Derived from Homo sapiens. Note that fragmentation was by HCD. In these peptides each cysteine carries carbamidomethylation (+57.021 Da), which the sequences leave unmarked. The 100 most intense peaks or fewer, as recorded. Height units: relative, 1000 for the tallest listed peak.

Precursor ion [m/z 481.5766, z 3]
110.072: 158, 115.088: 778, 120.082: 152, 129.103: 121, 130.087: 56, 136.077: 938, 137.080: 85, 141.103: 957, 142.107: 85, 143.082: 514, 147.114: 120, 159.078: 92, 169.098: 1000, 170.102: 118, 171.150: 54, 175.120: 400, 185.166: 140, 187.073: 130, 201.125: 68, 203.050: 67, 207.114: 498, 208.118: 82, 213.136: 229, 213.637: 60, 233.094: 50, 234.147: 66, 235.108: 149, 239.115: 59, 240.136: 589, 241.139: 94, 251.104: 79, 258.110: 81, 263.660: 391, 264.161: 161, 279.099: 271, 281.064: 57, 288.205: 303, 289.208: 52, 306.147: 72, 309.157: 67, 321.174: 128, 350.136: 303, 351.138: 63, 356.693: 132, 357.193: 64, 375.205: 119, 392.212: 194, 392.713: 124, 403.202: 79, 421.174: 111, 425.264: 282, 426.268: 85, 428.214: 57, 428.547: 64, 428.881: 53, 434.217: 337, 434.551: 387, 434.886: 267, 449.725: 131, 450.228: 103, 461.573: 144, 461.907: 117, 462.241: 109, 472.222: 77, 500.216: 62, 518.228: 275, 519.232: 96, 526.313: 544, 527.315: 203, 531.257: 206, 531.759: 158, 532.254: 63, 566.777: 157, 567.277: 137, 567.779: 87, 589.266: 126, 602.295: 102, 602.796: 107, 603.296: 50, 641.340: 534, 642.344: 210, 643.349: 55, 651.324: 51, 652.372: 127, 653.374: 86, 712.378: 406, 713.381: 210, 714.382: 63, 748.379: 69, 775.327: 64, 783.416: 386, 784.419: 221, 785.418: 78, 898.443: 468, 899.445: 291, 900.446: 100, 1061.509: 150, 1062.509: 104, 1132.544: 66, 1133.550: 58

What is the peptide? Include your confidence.
AAPAAYDAADTHLR
Confidence: very high, 99%

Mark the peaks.
175.120,y1+
288.205,y2+
425.264,y3+
213.136,y3++
526.313,y4+
263.660,y4++
641.340,y5+
321.174,y5++
712.378,y6+
356.693,y6++
783.416,y7+
392.212,y7++
898.443,y8+
449.725,y8++
1061.509,y9+
531.257,y9++
1132.544,y10+
566.777,y10++
602.295,y11++
434.217,y12+++
143.082,b2+
240.136,b3+
115.088,a2+
141.103,int AP-CO
159.078,int DA-CO
169.098,int AP
187.073,int DA
207.114,int AY-CO
235.108,int AY
239.115,int TH
251.104,int YD-CO
258.110,int DAA
279.099,int YD
306.147,int AAY
350.136,int AYD
403.202,int PAAY
421.174,int AAYD
518.228,int PAAYD
589.266,int PAAYDA
110.072,Imm-H
136.077,Imm-Y
137.080,Imm-Y isotope
142.107,int AP-CO isotope
170.102,int AP isotope
208.118,int AY-CO isotope
213.637,y3++ isotope
241.139,b3+ isotope
264.161,y4++ isotope
289.208,y2+ isotope
351.138,int AYD isotope
357.193,y6++ isotope
392.713,y7++ isotope
426.268,y3+ isotope
434.551,y12+++ isotope
434.886,y12+++ 2nd isotope
450.228,y8++ isotope
519.232,int PAAYD isotope
527.315,y4+ isotope
531.759,y9++ isotope
567.277,y10++ isotope
567.779,y10++ 2nd isotope
602.796,y11++ isotope
603.296,y11++ 2nd isotope
642.344,y5+ isotope
643.349,y5+ 2nd isotope
713.381,y6+ isotope
714.382,y6+ 2nd isotope
784.419,y7+ isotope
785.418,y7+ 2nd isotope
899.445,y8+ isotope
900.446,y8+ 2nd isotope
1062.509,y9+ isotope
1133.550,y10+ isotope